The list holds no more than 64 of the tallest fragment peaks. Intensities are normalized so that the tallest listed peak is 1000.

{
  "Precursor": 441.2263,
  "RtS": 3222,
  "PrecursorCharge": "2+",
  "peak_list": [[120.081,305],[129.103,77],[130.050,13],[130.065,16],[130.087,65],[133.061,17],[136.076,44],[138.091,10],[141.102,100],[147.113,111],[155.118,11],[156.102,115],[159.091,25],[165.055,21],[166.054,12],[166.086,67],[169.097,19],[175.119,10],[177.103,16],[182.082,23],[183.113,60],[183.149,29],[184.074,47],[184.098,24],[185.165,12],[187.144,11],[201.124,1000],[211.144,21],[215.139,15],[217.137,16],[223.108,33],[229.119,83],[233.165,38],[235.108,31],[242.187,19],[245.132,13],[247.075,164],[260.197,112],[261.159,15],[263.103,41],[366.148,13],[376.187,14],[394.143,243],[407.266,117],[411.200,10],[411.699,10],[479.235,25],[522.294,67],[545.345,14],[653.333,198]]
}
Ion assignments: 147.113 = y1, 260.197 = y2, 407.266 = y3, 522.294 = y4, 653.333 = y5, 229.119 = b2, 129.103 = y1-H2O, 130.087 = y1-NH3, 242.187 = y2-H2O, 201.124 = a2, 217.137 = internal IM-CO, 233.165 = internal FL-CO, 235.108 = internal DF-CO, 245.132 = internal IM, 247.075 = internal MD, 261.159 = internal FL, 263.103 = internal DF, 376.187 = internal DFL, 394.143 = internal MDF, 120.081 = F immonium
Hits: {"DIMDFLK": 0.99}
Modifications: none | Chemical formula: C40H64N8O12S | Calculated mass: 880.4364 Da | Error: +1.8 ppm | Explained intensity: 76% | Precursor neutral mass: 880.438 Da | Residues whose order the peaks leave open: D1-I2

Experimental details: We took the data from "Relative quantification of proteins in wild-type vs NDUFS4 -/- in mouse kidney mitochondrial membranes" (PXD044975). Sample: Mus musculus. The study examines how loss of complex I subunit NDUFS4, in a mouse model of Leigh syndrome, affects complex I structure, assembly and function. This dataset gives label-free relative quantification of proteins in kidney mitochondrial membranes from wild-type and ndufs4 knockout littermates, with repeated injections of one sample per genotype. Conditions of this sample: material: kidney mitochondrial membranes; genotype: Ndufs4 knockout (-/-); health: Leigh syndrome model; time: age 4-5 weeks. Enzymatic digestion was performed using trypsin. Instrument: Q Exactive HF, HCD.